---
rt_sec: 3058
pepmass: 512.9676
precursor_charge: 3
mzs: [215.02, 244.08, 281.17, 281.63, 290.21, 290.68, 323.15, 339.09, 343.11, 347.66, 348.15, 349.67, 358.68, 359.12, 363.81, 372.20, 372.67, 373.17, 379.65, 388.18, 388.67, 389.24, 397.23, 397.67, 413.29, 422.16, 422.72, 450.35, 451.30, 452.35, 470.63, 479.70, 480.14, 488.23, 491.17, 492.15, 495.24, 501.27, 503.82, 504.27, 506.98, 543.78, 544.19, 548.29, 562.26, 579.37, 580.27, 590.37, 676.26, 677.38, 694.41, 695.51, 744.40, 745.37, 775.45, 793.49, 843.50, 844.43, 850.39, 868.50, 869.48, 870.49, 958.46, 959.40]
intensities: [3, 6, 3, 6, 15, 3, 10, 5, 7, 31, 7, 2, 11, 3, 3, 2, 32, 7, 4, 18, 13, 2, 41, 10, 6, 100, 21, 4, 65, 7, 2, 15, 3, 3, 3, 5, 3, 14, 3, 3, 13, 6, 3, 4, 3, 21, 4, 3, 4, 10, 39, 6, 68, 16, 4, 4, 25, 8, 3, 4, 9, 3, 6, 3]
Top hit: [TMTpro]-ADGPVVDQK[TMTpro]
Estimated confidence: 99%
Monoisotopic mass: 1535.8805 Da | Matched intensity: 75% | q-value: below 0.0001 | From protein: Streptogrisin-C (Serine protease C) (SGPC) (KY5_0717, A0A291Q2M1) | Position in protein: 142-150 | Taxon: Streptomyces formicae | Observed mass: 1535.881 Da | Order not shown by the fragments: A1-D2
Identified fragments:
- 422.16: b6++
- 744.40: b5
- 451.30: y1
- 397.23: y4++
- 694.41: y3
- 372.67: b5++
- 347.66: y3++
- 843.50: b6
- 579.37: y2
- 388.18: y4-H2O++
- 745.37: b5 iso1
- 479.70: b7++
- 290.21: y2++
- 506.98: p-H2O+++
- 677.38: y3-NH3
- 323.15: b4++
- 844.43: b6 iso1
- 452.35: y1 iso1
- 958.46: b7
- 543.78: b8++
- 695.51: y3 iso1
- 548.29: b3
- 580.27: y2 iso1
- 775.45: y4-H2O
- 793.49: y4
- 491.17: b2
- 959.40: b7 iso1
- 495.24: y6++

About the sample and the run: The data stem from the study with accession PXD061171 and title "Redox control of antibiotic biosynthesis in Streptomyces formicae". Sample organism: Streptomyces formicae. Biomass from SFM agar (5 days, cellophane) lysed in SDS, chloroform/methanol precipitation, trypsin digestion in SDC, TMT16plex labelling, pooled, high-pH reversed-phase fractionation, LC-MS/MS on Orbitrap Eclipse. Sample conditions: material: whole-cell biomass; medium: SFM agar; time: 5 days growth. Proteins were subjected to digestion with trypsin. Instrument: Orbitrap Eclipse, CID. Fragments were measured at unit resolution, so match them within 0.5 m/z.